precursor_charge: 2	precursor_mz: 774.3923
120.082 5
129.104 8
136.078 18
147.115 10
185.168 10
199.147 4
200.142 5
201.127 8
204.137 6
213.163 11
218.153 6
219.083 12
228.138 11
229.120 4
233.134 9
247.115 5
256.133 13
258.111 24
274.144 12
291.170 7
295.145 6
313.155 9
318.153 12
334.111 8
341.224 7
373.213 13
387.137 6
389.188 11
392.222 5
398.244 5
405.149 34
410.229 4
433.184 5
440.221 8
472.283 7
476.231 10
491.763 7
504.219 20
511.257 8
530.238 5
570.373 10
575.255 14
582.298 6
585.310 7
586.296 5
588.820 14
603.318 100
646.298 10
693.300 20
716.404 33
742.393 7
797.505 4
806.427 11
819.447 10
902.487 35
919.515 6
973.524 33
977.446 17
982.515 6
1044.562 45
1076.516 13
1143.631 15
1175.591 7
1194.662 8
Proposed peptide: ADAM(+15.99)VAAWLPNTSGK (firm)
Modified residues: oxidation on M4
Calculated monoisotopic mass: 1546.7450 Da
Bond coverage: 11 of 14
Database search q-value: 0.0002
Organism: Brochothrix thermosphacta
Precursor neutral mass: 1546.770 Da
Stretches of unproven order: A1-A3, P10-N11
Peaks accounted for: 147.115 y1 | 204.137 y2 | 291.170 y3 | 392.222 y4 | 603.318 y6 | 716.404 y7 | 902.487 y8 | 973.524 y9 | 1044.562 y10 | 1143.631 y11 | 258.111 b3 | 405.149 b4 | 504.219 b5 | 575.255 b6 | 646.298 b7 | 129.104 y1-H2O | 274.144 y3-NH3 | 585.310 y6-H2O | 586.296 y6-NH3 | 387.137 b4-H2O | 440.221 b5-CH4SO | 511.257 b6-CH4SO | 582.298 b7-CH4SO | 742.393 precursor-CH4SO++ | 219.083 internal-AM(+15.99) | 247.115 internal-M(+15.99)V | 295.145 internal-PNT-H2O | 313.155 internal-PNT | 318.153 internal-AM(+15.99)V | 334.111 internal-DAM(+15.99) | 389.188 internal-AM(+15.99)VA | 433.184 internal-DAM(+15.99)V
Likely interfering peptide: SSVVVVGTQWGDEGK/2 at m/z 774.40, with 373.213 b4 | 472.283 b5 | 977.446 y9 | 1076.516 y10 | 1175.591 y11

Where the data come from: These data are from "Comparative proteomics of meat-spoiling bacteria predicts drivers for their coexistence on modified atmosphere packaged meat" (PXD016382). Conditions of this sample: material: bacterial cells; medium: meat simulation medium; time: exponential growth phase. Digested with trypsin. Run on Q Exactive HF-X, fragmented with HCD.